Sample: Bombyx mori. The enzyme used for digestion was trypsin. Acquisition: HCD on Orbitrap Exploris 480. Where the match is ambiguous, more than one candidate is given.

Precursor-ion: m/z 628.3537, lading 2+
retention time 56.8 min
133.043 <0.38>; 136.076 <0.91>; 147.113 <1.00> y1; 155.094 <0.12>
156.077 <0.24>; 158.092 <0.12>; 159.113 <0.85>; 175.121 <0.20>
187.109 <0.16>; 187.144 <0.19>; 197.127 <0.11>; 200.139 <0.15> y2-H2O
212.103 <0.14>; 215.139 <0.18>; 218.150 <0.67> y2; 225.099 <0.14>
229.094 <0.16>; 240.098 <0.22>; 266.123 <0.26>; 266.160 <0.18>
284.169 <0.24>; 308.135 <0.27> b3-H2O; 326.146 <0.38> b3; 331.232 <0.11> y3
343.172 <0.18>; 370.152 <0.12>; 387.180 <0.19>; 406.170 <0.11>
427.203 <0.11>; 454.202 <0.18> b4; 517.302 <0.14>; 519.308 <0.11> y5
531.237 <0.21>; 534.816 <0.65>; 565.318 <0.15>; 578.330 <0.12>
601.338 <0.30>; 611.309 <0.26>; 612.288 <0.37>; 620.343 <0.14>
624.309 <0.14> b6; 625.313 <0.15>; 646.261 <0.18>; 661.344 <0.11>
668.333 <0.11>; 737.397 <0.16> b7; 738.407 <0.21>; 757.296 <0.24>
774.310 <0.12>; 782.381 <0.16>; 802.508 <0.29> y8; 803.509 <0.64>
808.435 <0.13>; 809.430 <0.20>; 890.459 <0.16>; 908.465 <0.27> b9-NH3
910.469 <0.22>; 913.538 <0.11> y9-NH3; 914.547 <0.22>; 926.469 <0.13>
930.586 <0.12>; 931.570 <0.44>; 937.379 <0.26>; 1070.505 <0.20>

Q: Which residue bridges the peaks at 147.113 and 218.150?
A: The observed gap, 71.037, agrees with the residue mass of alanine (A), 71.037.

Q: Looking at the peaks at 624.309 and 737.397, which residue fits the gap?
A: The peaks are 113.088 apart, matching leucine or isoleucine (L/I) with residue mass 113.084.

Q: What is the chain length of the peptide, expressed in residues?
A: 12 residues long.

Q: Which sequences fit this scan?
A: TSHQGLLSTIAK (high, 99%)

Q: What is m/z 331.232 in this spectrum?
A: Ion y3 is the peak at m/z 331.232: the last 3 residues (IAK), charge 1+.

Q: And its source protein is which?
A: ATP synthase subunit alpha (692926, Q2F5T3), residues 515 to 526.

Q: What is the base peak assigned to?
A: m/z 147.113, ion y1, the last residue (K), charge 1+.